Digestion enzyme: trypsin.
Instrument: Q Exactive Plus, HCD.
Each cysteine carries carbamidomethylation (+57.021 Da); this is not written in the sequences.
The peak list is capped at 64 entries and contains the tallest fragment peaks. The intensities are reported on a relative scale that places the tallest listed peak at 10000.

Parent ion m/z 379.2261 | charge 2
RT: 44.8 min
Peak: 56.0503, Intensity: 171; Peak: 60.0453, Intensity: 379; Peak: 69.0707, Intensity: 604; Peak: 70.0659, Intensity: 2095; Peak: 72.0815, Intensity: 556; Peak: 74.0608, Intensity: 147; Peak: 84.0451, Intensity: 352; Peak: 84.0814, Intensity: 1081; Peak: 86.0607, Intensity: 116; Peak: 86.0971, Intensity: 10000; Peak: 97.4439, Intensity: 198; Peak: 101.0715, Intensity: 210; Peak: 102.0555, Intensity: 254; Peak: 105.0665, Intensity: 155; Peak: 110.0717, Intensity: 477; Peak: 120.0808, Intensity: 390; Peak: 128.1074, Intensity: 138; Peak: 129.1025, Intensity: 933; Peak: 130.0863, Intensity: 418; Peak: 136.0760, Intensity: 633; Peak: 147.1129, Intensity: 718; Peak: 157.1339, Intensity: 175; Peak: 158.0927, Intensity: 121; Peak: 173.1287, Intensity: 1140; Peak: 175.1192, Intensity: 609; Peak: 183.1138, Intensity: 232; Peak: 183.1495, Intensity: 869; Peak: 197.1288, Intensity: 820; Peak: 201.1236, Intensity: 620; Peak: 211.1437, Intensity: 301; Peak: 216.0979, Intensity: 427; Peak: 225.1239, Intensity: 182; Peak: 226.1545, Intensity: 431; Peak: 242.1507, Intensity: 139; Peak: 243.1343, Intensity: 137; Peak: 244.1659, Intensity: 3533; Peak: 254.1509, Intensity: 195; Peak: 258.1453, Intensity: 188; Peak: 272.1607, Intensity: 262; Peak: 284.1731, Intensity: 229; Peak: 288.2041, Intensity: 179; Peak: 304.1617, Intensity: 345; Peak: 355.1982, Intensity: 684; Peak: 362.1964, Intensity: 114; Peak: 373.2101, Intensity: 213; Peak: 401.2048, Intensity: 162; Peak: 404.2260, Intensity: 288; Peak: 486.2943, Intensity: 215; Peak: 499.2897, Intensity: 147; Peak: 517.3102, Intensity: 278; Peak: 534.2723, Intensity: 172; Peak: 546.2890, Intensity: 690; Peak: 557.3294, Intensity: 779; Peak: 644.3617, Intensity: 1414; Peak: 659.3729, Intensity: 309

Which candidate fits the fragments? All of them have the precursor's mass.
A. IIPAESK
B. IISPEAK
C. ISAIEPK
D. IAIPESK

ISAIEPK, option C.

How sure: confident, 99%
Interpreted peaks: immonium L/I at 86.0971; y(2) at 244.1659; immonium P at 70.0659; y(6) at 644.3617; a(2) at 173.1287; immonium K-NH3 at 84.0814; y(1)-H2O at 129.1025; y(5) at 557.3294; y(1) at 147.1129; y(3)-H2O at 355.1982; b(2) at 201.1236; y(2)-H2O at 226.1545; y(1)-NH3 at 130.0863; immonium S at 60.0453; immonium E-H2O at 84.0451; b(3) at 272.1607; immonium E at 102.0555; b(2)-H2O at 183.1138; y(4) at 486.2943; y(3) at 373.2101; b(3)-H2O at 254.1509; int. IE-H2O at 225.1239; int. SAIE at 401.2048; int. IE at 243.1343